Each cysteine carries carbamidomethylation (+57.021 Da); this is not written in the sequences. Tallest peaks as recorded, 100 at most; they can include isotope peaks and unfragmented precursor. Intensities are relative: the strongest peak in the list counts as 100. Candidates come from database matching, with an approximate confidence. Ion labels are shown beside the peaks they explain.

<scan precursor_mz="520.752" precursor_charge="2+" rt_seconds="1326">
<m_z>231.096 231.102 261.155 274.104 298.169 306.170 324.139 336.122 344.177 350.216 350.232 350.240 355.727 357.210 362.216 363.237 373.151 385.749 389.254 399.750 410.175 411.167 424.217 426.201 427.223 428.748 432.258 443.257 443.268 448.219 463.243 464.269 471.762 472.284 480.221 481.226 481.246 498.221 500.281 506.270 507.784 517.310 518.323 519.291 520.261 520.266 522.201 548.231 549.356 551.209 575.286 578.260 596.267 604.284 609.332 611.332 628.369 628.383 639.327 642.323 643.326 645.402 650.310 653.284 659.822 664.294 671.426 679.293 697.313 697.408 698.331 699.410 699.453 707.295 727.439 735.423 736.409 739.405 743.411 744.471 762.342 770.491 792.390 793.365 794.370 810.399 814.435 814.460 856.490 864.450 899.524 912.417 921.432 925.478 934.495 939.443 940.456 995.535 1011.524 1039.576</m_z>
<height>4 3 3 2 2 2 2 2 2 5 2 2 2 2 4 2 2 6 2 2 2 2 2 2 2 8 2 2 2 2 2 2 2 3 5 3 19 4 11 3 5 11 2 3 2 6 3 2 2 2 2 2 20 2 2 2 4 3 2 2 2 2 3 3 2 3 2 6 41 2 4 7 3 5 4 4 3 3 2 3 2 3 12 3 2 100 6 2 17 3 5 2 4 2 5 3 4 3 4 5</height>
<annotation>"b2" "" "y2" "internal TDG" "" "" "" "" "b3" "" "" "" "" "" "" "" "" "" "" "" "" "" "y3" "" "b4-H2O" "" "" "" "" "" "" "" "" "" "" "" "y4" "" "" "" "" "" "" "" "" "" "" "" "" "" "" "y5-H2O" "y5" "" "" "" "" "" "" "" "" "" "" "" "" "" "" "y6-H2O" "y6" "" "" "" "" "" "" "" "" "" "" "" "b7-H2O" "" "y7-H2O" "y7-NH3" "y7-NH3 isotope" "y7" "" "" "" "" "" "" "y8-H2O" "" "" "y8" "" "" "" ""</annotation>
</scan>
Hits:
1) TELTDGYNK, 0.99
Mods: none
Share of listed intensity explained: 46%
Bond coverage: 7 of 8
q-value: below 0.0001
Neutral mass: 1039.489 Da

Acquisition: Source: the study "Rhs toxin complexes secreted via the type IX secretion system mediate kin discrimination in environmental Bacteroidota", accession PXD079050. Species sampled: Chryseobacterium nematophagum. Conditions of this sample: material: culture supernatant (secreted proteins); genotype: wild type; time: overnight culture; extract: TCA precipitation. Protein cleavage by trypsin. Mass spectrometer: timsTOF HT.